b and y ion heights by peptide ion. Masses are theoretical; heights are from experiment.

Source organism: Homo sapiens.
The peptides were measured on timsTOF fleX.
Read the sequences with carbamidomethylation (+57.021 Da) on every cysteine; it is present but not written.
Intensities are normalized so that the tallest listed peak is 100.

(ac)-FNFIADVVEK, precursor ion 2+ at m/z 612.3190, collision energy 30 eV
304.129, 36 b2
375.224, 29 y3
451.198, 25 b3
474.292, 46 y4
564.282, 37 b4
589.319, 37 y5
660.356, 100 y6
750.346, 31 b6
773.440, 37 y7
849.414, 9 b7
920.509, 8 y8
948.483, 23 b8

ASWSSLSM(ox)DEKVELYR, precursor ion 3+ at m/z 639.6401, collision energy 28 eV
338.182, 19 y2
468.761, 75 y7(2+)
519.220, 47 b5
526.275, 43 y8(2+)
580.309, 49 y4
599.792, 34 y9(2+)
632.304, 35 b6
643.308, 77 y10(2+)
679.377, 17 y5
699.850, 59 y11(2+)
743.366, 85 y12(2+)
786.882, 100 y13(2+)
807.472, 30 y6
879.922, 63 y14(2+)
923.438, 36 y15(2+)
936.515, 57 y7
1051.542, 38 y8
1285.609, 34 y10

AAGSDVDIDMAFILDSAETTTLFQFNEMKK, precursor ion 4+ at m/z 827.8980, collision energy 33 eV
402.162, 53 b5
808.903, 46 y13(2+)
844.368, 71 b9
887.938, 39 y15(2+)
924.461, 26 y7
945.451, 31 y16(2+)
1001.993, 100 y17(2+)
1046.446, 24 b11
1058.535, 41 y18(2+)
1132.069, 67 y19(2+)
1184.613, 22 y9
1193.514, 35 b12